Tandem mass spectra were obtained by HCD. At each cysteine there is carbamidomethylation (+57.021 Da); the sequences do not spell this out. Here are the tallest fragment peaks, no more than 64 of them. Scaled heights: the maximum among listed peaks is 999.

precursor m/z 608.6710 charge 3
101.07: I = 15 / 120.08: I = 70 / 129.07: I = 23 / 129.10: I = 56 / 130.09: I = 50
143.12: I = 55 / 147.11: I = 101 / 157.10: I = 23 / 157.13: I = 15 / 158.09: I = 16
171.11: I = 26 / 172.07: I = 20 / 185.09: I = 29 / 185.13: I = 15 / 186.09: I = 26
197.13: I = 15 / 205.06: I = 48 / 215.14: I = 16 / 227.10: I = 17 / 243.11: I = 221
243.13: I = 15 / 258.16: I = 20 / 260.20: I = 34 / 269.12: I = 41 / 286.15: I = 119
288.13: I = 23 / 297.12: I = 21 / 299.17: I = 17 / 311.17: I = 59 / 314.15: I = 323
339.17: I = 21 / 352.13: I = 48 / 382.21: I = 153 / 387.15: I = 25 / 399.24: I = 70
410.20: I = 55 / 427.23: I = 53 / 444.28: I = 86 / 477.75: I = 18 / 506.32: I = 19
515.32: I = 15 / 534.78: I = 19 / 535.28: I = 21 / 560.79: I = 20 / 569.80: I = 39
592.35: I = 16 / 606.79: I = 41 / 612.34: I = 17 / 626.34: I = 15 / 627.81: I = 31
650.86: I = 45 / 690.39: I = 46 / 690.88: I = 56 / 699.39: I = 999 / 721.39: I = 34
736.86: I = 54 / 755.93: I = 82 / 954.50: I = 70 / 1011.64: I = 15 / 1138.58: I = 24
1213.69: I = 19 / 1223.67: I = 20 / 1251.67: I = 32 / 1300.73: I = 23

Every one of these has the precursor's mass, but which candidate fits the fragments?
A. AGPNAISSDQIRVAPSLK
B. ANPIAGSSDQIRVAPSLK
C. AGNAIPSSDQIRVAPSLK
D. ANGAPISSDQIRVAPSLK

C, AGNAIPSSDQIRVAPSLK. The b and y ions that match come to 11 for A, 11 for B, 16 for C and 14 for D.

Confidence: almost certain
Ions assigned:
  101.07 a2+
  129.07 b2+
  129.10 y1-H2O+
  130.09 y1-NH3+
  143.12 int(VA-CO)
  147.11 y1+
  157.10 int(PS-CO)
  157.13 int(AI-CO)
  158.09 int(NA-CO)
  171.11 int(VA)
  172.07 int(GN)
  185.09 int(PS)
  185.13 int(AI)
  186.09 int(NA)
  243.11 b3+
  258.16 y5++
  260.20 y2+
  286.15 a4+
  297.12 b4-NH3+
  299.17 int(NAI)
  314.15 b4+
  387.15 int(PSSD)
  399.24 a5+
  410.20 b5-NH3+
  427.23 b5+
  444.28 y4+
  506.32 y9++
  515.32 y5+
  650.86 y12++
  690.39 y13-H2O++
  690.88 y13-NH3++
  699.39 y13++
  755.93 y14++
  1011.64 y9+
  1213.69 y11+
  1300.73 y12+